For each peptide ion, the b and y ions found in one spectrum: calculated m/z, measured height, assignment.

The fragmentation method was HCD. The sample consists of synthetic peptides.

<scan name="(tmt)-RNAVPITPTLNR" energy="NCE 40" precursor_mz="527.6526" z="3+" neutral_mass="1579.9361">
<MZ>175.119 193.639 250.661 286.179 289.162 300.677 335.714 351.201 384.240 386.271 402.246 440.782 456.269 491.306 500.314 503.294 539.832 571.351 590.356 600.346 670.420 701.394 767.473 814.478 880.557 911.531 981.604 1010.599</MZ>
<h>58 6 39 49 5 13 45 2 88 6 10 16 5 15 8 27 2 24 5 100 37 45 2 17 6 46 4 3</h>
<label>"y1" "b1^2+" "b2^2+" "b3^2+" "y2" "y5^2+" "b4^2+" "y6^2+" "b5^2+" "b1" "y3" "b6^2+" "y8^2+" "b7^2+" "b2" "y4" "b8^2+" "b3" "b9^2+" "y5" "b4" "y6" "b5" "y7" "b6" "y8" "b7" "y9"</label>
</scan>

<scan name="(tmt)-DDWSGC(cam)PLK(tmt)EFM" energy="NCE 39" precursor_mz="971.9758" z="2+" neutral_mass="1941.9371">
<MZ>150.058 345.197 460.224 646.303 733.335 759.395 783.427 790.357 823.916 896.511 897.450 950.388 993.564 1047.440 1153.595 1160.524 1210.616 1297.648 1483.728 1598.754</MZ>
<h>1 33 100 14 11 12 13 10 10 2 2 21 16 2 2 6 4 3 2 1</h>
<label>"y1" "b1" "b2" "b3" "b4" "b9^2+" "y4" "b5" "b10^2+" "y5" "b11^2+" "b6" "y6" "b7" "y7" "b8" "y8" "y9" "y10" "y11"</label>
</scan>

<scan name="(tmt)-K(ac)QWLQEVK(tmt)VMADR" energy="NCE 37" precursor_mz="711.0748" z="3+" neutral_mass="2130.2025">
<MZ>175.119 290.146 357.710 361.183 400.276 414.252 474.779 492.223 524.313 528.334 588.834 591.292 592.337 652.863 709.405 714.414 770.966 802.445 820.500 827.498 866.474 886.021 921.539 948.550 955.556 979.053 1047.618 1084.599 1176.661 1183.667 1304.719 1417.803</MZ>
<h>100 4 9 6 37 5 5 13 26 35 6 7 7 7 12 33 31 15 14 22 29 7 5 10 9 69 4 10 5 4 6 4</h>
<label>"y1" "y2" "b3^2+" "y3" "b1" "b4^2+" "y6^2+" "y4" "y7^2+" "b2" "y8^2+" "y5" "b7^2+" "y9^2+" "y10^2+" "b3" "b8^2+" "y11^2+" "b9^2+" "b4" "y12^2+" "b10^2+" "b11^2+" "y6" "b5" "b12^2+" "y7" "b6" "y8" "b7" "y9" "y10"</label>
</scan>

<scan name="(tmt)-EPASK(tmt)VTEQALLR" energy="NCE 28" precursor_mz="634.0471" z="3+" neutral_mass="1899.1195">
<MZ>175.119 288.203 359.213 401.287 456.266 472.324 486.300 527.303 535.834 586.358 600.383 614.335 643.903 650.879 687.419 714.909 722.938 729.425 750.427 771.464 806.969 830.473 863.511 929.541</MZ>
<h>39 3 55 2 2 4 13 4 13 9 13 3 2 22 7 29 3 5 46 100 27 10 19 8</h>
<label>"y1" "y2" "b1" "y3" "b2" "y4" "b5^2+" "b3" "b6^2+" "b7^2+" "y5" "b4" "y9^2+" "b8^2+" "y10^2+" "b9^2+" "y11^2+" "y6" "b10^2+" "y12^2+" "b11^2+" "y7" "b12^2+" "y8"</label>
</scan>

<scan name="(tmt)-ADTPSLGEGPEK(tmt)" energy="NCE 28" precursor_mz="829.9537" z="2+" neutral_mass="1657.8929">
<MZ>301.207 376.276 416.234 517.282 571.816 602.371 622.340 659.393 701.367 788.435 814.451 845.457 871.472 958.541 1000.515 1045.573 1057.536 1142.625 1243.673 1283.632 1358.700</MZ>
<h>16 30 100 53 6 15 2 49 9 8 19 29 7 6 26 4 7 31 33 8 7</h>
<label>"b1" "y1" "b2" "b3" "y9^2+" "y3" "y10^2+" "y4" "b5" "y5" "b6" "y6" "b7" "y7" "b8" "y8" "b9" "y9" "y10" "b11" "y11"</label>
</scan>

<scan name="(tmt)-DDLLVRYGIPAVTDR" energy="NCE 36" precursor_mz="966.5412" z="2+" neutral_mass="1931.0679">
<MZ>175.119 290.146 345.197 391.194 460.224 490.262 561.299 573.308 574.315 581.327 637.869 658.352 680.391 686.392 721.914 736.933 771.436 785.461 794.446 821.972 828.457 879.485 941.562 991.521 1161.646 1274.731 1757.964</MZ>
<h>100 5 15 5 35 2 1 16 4 3 4 19 3 20 10 73 10 14 65 2 9 28 5 13 2 4 2</h>
<label>"y1" "y2" "b1" "y3" "b2" "y4" "y5" "b3" "y10^2+" "b8^2+" "b9^2+" "y6" "y12^2+" "b4" "b11^2+" "y13^2+" "y7" "b5" "y14^2+" "b13^2+" "y8" "b14^2+" "b6" "y9" "b8" "b9" "b14"</label>
</scan>

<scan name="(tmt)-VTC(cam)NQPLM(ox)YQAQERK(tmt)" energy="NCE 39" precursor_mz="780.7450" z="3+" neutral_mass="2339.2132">
<MZ>266.692 329.239 331.213 376.276 395.243 430.286 430.761 494.790 532.377 576.322 590.317 661.419 704.360 706.382 754.908 789.478 832.418 860.515 929.471 988.574 1006.498 1042.555 1151.637</MZ>
<h>28 92 6 50 6 56 11 6 11 22 36 6 56 6 6 8 100 19 3 14 3 14 17</h>
<label>"y2^2+" "b1" "y3^2+" "y1" "y4^2+" "b2" "y5^2+" "y6^2+" "y2" "y7^2+" "b3" "y3" "b4" "y9^2+" "y10^2+" "y4" "b5" "y5" "b6" "y6" "y14^2+" "b7" "y7"</label>
</scan>

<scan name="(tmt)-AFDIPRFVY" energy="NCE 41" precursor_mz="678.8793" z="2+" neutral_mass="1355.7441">
<MZ>182.081 281.150 301.207 448.276 465.274 538.808 563.303 584.319 588.342 676.387 681.372 773.440 794.456 909.483 1056.551</MZ>
<h>4 2 13 7 12 2 100 3 1 38 19 2 52 4 6</h>
<label>"y1" "y2" "b1" "b2" "b6^2+" "b7^2+" "b3" "y4" "b8^2+" "b4" "y5" "b5" "y6" "y7" "y8"</label>
</scan>

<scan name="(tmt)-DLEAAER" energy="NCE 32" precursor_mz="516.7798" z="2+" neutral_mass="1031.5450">
<MZ>175.119 345.197 375.199 446.236 458.281 575.278 587.324 658.361 688.362 729.398 858.441</MZ>
<h>100 28 3 39 10 6 47 38 33 46 53</h>
<label>"y1" "b1" "y3" "y4" "b2" "y5" "b3" "b4" "y6" "b5" "b6"</label>
</scan>

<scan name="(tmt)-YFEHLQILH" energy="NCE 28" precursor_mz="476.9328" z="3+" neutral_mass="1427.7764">
<MZ>156.077 269.161 312.197 380.727 382.245 393.234 403.705 460.247 510.303 518.782 524.277 540.302 580.819 623.388 637.361 669.345 760.446 806.403 919.488</MZ>
<h>76 14 1 9 5 4 60 19 15 1 100 12 45 24 14 69 4 21 7</h>
<label>"y1" "y2" "y5^2+" "y6^2+" "y3" "b1" "b4^2+" "b5^2+" "y4" "y8^2+" "b6^2+" "b2" "b7^2+" "y5" "b8^2+" "b3" "y6" "b4" "b5"</label>
</scan>

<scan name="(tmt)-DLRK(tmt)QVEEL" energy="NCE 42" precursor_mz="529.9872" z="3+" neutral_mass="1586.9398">
<MZ>132.102 261.145 307.695 345.197 458.281 486.324 550.353 565.840 614.382 622.382 664.409 974.572</MZ>
<h>16 1 4 100 12 22 4 43 6 64 2 4</h>
<label>"y1" "y2" "b3^2+" "b1" "b2" "b4^2+" "b5^2+" "y7^2+" "b3" "y8^2+" "b7^2+" "y6"</label>
</scan>

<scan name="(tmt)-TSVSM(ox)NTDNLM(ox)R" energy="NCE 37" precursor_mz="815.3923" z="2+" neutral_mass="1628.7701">
<MZ>175.119 331.218 418.250 517.318 549.281 604.350 751.386 1081.503</MZ>
<h>5 4 5 5 3 3 100 2</h>
<label>"y1" "b1" "b2" "b3" "y4" "b4" "b5" "b8"</label>
</scan>